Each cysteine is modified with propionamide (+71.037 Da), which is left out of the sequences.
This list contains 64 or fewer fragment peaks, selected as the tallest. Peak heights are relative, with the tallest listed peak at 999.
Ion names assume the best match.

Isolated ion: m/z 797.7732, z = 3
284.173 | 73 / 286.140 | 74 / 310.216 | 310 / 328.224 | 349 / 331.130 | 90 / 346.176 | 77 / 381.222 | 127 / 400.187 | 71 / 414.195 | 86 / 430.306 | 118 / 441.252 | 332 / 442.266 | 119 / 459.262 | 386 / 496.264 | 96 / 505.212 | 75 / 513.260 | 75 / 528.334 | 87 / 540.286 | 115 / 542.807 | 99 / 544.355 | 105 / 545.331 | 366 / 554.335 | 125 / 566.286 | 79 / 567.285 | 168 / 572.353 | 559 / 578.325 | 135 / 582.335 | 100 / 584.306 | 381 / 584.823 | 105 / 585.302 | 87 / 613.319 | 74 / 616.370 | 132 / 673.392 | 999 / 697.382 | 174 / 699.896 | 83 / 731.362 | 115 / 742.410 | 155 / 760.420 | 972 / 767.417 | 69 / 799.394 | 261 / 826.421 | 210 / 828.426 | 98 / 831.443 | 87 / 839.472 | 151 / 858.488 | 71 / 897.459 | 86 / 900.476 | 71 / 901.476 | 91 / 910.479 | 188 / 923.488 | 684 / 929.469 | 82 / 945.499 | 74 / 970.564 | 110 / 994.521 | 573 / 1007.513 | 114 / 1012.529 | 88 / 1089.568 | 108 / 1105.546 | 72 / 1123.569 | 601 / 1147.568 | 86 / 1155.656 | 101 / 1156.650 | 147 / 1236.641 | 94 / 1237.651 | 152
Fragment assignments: {"673.392": "y(7)", "760.420": "y(8)", "923.488": "y(9)", "1123.569": "y(11)", "994.521": "y(10)", "572.353": "b(5)", "459.262": "b(4)", "584.306": "int. PTSINA", "545.331": "y(5)", "328.224": "b(3)", "441.252": "b(4)-H2O", "310.216": "b(3)-H2O", "910.479": "y(18)²⁺", "742.410": "y(8)-H2O", "839.472": "b(8)-H2O", "616.370": "y(6)", "554.335": "b(5)-H2O", "430.306": "y(4)", "970.564": "b(9)", "544.355": "a(5)", "1155.656": "b(11)", "1236.641": "y(12)", "901.476": "y(18)-H2O²⁺", "286.140": "int. PTS", "1105.546": "y(11)-H2O"}
First choice: IITMLPTSINAIEAYSGAN(+0.98)GILK
Match confidence: firm, 98%
Other contenders: none
PTMs: deamidation on N19
Formula: C107H179N25O34S
Calculated monoisotopic mass: 2390.2767 Da
Intensity explained: 66%
Residues the ladder does not order: I1-T3, P6-I9, N10-A11, G20-K23

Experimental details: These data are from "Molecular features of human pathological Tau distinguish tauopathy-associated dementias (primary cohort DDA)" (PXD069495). The sample is from Homo sapiens. Sample details: material: cerebral cortex; clinical group: Alzheimer disease; extract: sarkosyl-insoluble fraction. The peptides come from proteins digested with trypsin. Instrument | timsTOF Pro.